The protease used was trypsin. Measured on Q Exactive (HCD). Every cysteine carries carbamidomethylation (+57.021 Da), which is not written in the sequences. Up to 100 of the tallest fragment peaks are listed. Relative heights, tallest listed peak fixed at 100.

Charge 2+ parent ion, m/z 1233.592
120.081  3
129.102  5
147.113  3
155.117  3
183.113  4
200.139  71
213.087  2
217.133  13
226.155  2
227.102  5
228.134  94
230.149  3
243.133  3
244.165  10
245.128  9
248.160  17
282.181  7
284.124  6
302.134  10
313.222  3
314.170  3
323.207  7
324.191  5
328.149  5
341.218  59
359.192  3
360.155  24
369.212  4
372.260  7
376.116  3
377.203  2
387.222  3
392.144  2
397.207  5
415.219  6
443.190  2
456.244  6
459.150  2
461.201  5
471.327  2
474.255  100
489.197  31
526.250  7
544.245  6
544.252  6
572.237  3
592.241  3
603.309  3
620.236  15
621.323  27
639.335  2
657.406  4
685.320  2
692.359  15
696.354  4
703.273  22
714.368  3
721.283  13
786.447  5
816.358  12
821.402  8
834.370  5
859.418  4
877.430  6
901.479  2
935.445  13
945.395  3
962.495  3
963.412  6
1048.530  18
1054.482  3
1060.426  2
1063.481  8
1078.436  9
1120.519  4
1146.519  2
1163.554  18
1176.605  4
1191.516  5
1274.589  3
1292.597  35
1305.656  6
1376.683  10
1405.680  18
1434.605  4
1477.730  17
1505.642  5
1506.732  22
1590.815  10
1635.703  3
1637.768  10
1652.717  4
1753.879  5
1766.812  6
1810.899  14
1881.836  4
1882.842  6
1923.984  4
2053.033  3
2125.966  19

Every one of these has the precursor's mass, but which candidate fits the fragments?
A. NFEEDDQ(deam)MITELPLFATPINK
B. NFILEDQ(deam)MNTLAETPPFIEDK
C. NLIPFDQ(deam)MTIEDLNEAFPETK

Answer: C
b and y ions with a match: 1 for A, 1 for B and 20 for C.

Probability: 99%
Fragment matches: y1 at 147.11 | y2 at 248.16 | y3 at 377.20 | y4 at 474.26 | y5 at 621.32 | y6 at 692.36 | y7 at 821.40 | y8 at 935.45 | y9 at 1048.53 | y10 at 1163.55 | y11 at 1292.60 | y12 at 1405.68 | y13 at 1506.73 | y14 at 1637.77 | y15 at 1766.81 | y16 at 1881.84 | y18 at 2125.97 | y18++ at 1063.48 | b2 at 228.13 | b3 at 341.22 | y1-H2O at 129.10 | y2-H2O at 230.15 | y3-H2O at 359.19 | y4-H2O at 456.24 | y5-H2O at 603.31 | y10-NH3 at 1146.52 | y11-H2O at 1274.59 | y18-H2O++ at 1054.48 | b3-H2O at 323.21 | b3-NH3 at 324.19 | a2 at 200.14 | a3 at 313.22 | int(PF-CO) at 217.13 | int(PE) at 227.10 | int(IE) at 243.13 | int(PF) at 245.13 | int(PET) at 328.15 | int(PFD) at 360.16 | int(DQ(deam)M) at 376.12 | int(FDQ(deam)) at 392.14 | int(PFDQ(deam)) at 489.20 | int(PFDQ(deam)M) at 620.24 | int(PFDQ(deam)MT) at 721.28 | F immonium at 120.08 | y16 isotope at 1882.84